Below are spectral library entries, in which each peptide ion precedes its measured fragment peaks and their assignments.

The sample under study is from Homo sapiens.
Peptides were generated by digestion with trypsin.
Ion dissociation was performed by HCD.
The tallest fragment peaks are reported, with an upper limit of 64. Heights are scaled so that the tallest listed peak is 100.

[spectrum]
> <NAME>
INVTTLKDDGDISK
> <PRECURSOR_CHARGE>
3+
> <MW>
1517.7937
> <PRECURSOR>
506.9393
mass,I(rel) (%),annotation
129.103,37.4,y(1)-H2O
130.087,12.6,y(1)-NH3
141.103,6.5,
147.113,19.4,y(1)
169.097,5.5,
173.129,4.6,int. VT-CO
183.113,24.6,int. VT-H2O
185.093,5.0,int. TT-H2O
186.124,34.8,int. NV-CO
187.145,9.5,
200.140,11.1,a(2)
201.124,7.7,int. VT
203.103,4.1,int. TT
211.108,18.3,b(2)-NH3
214.119,16.5,int. NV
216.135,9.6,y(2)-H2O
228.135,63.2,b(2)
234.146,42.5,y(2)
242.187,4.6,int. LK
282.183,9.8,
284.161,12.4,
298.139,4.8,
298.176,4.2,
315.167,5.0,int. NVT
327.203,5.7,b(3)
347.230,27.8,y(3)
381.180,4.2,
398.205,7.4,
403.111,4.8,int. DDGD
411.225,6.3,b(4)-NH3
439.218,16.6,y(8)^2
495.761,13.9,y(9)^2
519.279,18.7,y(5)
531.207,8.4,
537.277,4.4,y(10)-H2O^2
546.284,40.0,y(10)^2
565.791,6.8,
587.805,10.1,y(11)-H2O^2
588.298,5.5,y(11)-NH3^2
596.808,87.8,y(11)^2
634.306,16.9,y(6)
637.340,8.0,y(12)-H2O^2
644.291,13.1,
646.344,71.0,y(12)^2
651.335,5.2,
685.850,7.2,
686.343,5.7,
694.360,8.1,y(13)-H2O^2
694.852,51.8,y(13)-NH3^2
703.364,100.0,y(13)^2
731.324,7.6,y(7)-H2O
745.334,5.2,
749.333,50.2,y(7)
846.383,8.2,
859.418,6.1,y(8)-H2O
877.430,47.6,y(8)
887.448,4.3,
945.457,9.1,
959.474,4.6,
990.514,17.0,y(9)
1042.473,4.6,
1059.493,10.0,
1091.561,21.8,y(10)
1192.612,23.4,y(11)
Estimated confidence: 99%

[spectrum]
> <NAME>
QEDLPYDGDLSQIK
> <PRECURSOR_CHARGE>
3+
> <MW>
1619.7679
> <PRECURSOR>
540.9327
mass,I(rel) (%),annotation
120.081,18.0,
129.103,9.9,y(1)-H2O
136.076,92.9,imm(Y)
147.113,12.3,y(1)
175.120,10.1,
201.124,9.6,
205.098,8.9,
213.992,5.6,
216.099,18.6,
226.119,12.1,
232.004,4.8,
233.129,12.9,
255.020,17.8,
256.003,20.4,
260.198,12.7,y(2)
273.031,11.6,
274.015,30.7,
284.010,100.0,
288.083,14.4,int. DGD
297.031,11.2,
301.060,13.2,
315.041,46.7,
329.183,8.1,int. LSQ
350.984,12.3,
355.125,14.3,b(3)-H2O
355.164,8.6,
356.108,18.6,b(3)-NH3
371.230,7.7,y(3)-NH3
373.134,21.5,b(3)
376.151,27.3,int. PYD
441.200,9.9,
454.977,19.7,
455.969,15.3,
458.223,8.9,a(4)
461.248,31.6,
462.262,12.8,
468.210,27.2,b(4)-H2O
469.203,11.2,
470.189,14.5,
471.990,9.5,
475.289,56.4,y(4)
479.972,8.0,
486.219,47.9,b(4)
490.780,4.8,
496.995,32.9,
530.191,4.8,
531.322,7.7,
548.195,16.1,
549.301,43.5,
555.277,9.4,a(5)
560.316,12.3,
583.274,36.7,b(5)
588.375,44.7,y(5)
648.370,21.3,
703.402,21.1,y(6)
720.361,6.9,
760.421,48.8,y(7)
762.414,32.9,
857.433,8.4,y(8)-H2O
875.449,44.3,y(8)
883.505,7.7,
932.514,9.6,
948.473,8.5,
1038.522,4.7,y(9)
Estimated confidence: 99%